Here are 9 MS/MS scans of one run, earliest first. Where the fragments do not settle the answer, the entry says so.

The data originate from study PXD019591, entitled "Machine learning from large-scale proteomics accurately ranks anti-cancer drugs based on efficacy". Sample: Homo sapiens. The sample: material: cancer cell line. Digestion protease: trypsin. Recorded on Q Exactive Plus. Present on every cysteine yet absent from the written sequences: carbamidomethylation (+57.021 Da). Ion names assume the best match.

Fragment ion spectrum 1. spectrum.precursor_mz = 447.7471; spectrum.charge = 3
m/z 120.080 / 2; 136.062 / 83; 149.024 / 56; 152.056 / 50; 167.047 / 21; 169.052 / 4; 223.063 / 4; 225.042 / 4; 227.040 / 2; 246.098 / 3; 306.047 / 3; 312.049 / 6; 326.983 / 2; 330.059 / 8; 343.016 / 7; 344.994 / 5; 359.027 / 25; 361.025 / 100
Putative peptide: none found

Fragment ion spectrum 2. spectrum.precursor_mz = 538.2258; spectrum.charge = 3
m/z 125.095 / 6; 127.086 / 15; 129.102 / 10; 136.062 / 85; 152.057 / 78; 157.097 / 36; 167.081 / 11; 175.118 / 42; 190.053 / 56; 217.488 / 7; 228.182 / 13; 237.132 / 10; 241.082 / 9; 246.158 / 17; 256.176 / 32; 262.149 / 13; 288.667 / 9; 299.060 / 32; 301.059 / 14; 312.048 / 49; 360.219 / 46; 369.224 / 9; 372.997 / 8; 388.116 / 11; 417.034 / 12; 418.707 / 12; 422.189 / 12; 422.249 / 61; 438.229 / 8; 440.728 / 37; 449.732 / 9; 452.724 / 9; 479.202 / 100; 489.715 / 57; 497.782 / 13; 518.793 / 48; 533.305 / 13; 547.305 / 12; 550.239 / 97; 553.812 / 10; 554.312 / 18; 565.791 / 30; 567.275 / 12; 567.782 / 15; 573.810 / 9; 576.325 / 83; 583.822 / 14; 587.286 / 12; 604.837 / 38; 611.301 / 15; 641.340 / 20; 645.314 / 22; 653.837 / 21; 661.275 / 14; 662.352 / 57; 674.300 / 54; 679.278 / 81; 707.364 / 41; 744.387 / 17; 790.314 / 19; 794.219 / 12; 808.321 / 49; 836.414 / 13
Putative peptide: unidentified

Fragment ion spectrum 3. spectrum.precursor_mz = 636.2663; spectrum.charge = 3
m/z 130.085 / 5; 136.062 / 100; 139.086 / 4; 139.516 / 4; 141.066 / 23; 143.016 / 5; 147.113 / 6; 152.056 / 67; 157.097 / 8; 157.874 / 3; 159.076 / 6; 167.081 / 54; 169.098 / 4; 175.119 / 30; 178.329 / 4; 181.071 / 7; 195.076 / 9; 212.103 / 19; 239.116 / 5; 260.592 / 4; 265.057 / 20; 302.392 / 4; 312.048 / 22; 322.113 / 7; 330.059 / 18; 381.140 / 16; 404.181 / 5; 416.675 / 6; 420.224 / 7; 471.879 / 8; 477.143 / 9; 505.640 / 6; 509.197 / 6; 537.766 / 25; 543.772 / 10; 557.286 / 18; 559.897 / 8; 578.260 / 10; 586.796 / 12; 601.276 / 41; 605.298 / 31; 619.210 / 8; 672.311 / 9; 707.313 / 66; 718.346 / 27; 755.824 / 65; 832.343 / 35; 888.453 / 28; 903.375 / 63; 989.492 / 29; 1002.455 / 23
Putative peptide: unknown

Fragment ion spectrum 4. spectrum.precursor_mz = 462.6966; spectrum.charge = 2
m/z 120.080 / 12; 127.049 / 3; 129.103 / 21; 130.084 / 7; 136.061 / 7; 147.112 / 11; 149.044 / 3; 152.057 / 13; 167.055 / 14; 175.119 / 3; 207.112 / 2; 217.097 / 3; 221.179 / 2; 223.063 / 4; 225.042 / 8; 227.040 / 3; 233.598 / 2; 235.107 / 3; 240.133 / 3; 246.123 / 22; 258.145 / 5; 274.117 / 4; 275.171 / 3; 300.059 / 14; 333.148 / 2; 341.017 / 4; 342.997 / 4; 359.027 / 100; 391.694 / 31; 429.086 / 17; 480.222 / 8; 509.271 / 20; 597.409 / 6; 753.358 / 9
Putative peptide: unidentified

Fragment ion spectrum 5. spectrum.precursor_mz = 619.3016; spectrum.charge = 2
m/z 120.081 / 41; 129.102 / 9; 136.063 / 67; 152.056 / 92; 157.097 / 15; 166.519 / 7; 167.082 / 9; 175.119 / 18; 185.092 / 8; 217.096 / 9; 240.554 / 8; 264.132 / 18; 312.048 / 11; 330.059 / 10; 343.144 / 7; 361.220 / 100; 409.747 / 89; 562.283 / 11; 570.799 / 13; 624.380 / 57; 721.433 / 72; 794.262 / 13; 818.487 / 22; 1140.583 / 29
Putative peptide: no peptide assigned

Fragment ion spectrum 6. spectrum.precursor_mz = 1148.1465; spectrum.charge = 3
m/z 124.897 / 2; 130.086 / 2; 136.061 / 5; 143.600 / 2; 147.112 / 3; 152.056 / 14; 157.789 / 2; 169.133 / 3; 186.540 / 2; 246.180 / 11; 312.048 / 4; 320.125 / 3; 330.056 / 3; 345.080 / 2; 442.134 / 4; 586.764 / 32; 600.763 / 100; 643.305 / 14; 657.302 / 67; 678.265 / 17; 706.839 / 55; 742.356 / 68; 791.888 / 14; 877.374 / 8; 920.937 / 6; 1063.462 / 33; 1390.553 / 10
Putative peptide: unassigned

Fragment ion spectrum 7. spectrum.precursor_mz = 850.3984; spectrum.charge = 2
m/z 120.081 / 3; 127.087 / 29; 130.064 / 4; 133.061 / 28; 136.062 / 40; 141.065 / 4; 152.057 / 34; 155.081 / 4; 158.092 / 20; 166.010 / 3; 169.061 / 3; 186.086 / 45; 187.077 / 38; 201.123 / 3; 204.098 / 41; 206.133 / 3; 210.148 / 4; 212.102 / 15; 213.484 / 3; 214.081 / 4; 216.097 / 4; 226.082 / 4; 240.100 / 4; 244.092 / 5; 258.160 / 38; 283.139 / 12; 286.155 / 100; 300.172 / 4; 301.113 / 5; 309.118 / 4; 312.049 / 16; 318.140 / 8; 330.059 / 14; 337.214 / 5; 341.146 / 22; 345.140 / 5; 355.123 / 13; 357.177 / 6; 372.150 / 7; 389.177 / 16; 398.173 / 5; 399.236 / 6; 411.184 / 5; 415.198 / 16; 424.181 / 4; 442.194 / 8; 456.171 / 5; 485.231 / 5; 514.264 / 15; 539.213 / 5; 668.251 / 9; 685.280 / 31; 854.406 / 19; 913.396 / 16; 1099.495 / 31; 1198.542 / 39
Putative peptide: unknown

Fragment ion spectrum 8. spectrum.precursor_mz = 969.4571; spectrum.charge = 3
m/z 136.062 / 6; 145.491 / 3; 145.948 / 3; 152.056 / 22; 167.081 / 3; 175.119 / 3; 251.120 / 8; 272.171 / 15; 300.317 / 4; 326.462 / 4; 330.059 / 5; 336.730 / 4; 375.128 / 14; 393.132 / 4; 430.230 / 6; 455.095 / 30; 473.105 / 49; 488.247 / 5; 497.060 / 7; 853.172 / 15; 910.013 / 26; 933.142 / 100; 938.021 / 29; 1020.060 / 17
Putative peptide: unknown

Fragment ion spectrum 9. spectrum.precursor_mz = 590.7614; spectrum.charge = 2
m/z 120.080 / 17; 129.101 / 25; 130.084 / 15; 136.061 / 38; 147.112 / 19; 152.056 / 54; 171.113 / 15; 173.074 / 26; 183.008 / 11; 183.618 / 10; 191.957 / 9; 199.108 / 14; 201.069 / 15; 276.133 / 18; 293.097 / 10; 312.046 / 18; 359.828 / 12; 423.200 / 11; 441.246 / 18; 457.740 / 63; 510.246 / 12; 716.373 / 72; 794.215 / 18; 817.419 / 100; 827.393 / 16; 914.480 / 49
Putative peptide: no confident match